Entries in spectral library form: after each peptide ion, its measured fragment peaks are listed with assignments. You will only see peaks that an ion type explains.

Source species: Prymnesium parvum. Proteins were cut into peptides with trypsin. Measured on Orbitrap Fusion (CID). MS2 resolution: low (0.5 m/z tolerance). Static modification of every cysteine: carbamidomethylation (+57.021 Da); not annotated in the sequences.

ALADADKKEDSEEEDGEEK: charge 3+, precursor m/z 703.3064
258.1  198 [y2-H2O] | 276.2  284 [y2] | 371.3  78 [b4] | 462.2  376 [y4] |
529.2  231 [b10(2+) or a6] | 539.3  69 [b6-H2O] | 557.3  181 [b6] | 577.3  181 [y5] |
637.3  79 [b12(2+)] | 641.9  449 [y17(3+)] | 679.8  210 [y18(3+)] | 685.4  241 [b7] |
776.3  287 [y13(2+)] | 823.9  310 [b15(2+)] | 833.8  119 [y14(2+)] | 835.4  313 [y7] |
869.4  202 [y15(2+)] | 916.9  385 [b17(2+)] | 926.9  317 [y16(2+)] | 953.4  215 [y17-H2O(2+)] |
962.4  999 [y17(2+)] | 964.4  113 [y8] | 981.5  153 [b18(2+)] | 1051.5  287 [y9] |
1052.4  79 [y9 M+1] | 1166.5  75 [y10]
Match confidence: firm, 99%

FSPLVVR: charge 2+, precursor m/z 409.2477
207.2  126 [a2] | 235.1  263 [b2] | 274.3  24 [y2] | 292.2  999 [y5(2+)] |
373.2  32 [y3] | 400.3  350 [prec-H2O(2+)] | 583.5  482 [y5]
Match confidence: firm, 98%

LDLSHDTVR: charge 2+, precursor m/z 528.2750
175.1  98 [y1] | 201.3  83 [a2] | 229.1  216 [b2] | 314.3  168 [a3 or y5(2+)] |
342.3  100 [b3] | 357.7  123 [y6(2+)] | 375.2  303 [y3] | 405.2  69 [y7-H2O(2+)] |
411.2  60 [b4-H2O] | 414.2  999 [y7(2+)] | 429.2  109 [b4] | 471.7  282 [y8(2+)] |
490.3  359 [y4] | 519.3  433 [prec-H2O(2+)] | 566.3  113 [b5] | 627.4  411 [y5] |
628.3  155 [y5 M+1] | 681.4  148 [b6] | 696.3  58 [y6-H2O] | 714.3  542 [y6] |
715.3  176 [y6 M+1] | 827.4  190 [y7] | 881.5  85 [b8]
Match confidence: firm, 99%